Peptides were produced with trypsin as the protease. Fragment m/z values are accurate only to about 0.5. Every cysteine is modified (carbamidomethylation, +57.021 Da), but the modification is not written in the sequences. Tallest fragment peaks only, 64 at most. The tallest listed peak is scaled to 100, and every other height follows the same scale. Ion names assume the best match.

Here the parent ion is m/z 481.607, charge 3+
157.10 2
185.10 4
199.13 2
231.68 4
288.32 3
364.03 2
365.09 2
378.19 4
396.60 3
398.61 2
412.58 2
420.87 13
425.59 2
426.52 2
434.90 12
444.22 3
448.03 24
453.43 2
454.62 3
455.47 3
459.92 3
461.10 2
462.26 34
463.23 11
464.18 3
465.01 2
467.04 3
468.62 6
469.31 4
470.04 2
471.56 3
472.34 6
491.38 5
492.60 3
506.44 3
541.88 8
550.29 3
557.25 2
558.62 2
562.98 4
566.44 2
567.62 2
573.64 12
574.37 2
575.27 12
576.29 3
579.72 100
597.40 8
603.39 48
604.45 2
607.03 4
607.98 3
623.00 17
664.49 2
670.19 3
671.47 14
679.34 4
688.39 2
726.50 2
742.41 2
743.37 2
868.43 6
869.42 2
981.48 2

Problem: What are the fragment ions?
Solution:
462.26,y4
231.68,y4^2
575.27,y5
288.32,y5^2
688.39,y6
566.44,y9^2
623.00,y10^2
671.47,y11^2
448.03,y11^3
868.43,b7
434.90,b7^2
491.38,b8^2
444.22,y4-H2O
463.23,y4 iso1
576.29,y5 iso1
869.42,b7 iso1

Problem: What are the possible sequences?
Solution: TPLKEWLLPSMK
ID confidence: near certain

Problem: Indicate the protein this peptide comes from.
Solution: Multifunctional fusion protein (CGI_10003285, K1RGD1), residues 557 to 568 (shared; other genes: 2).

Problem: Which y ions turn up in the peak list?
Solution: y4, y5, y6, y9, y10 and y11.

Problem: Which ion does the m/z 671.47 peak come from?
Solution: At m/z 671.47: y11^2, corresponding to the last 11 residues (PLKEWLLPSMK), charge 2+.

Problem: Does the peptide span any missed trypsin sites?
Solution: The count is 1, after K4.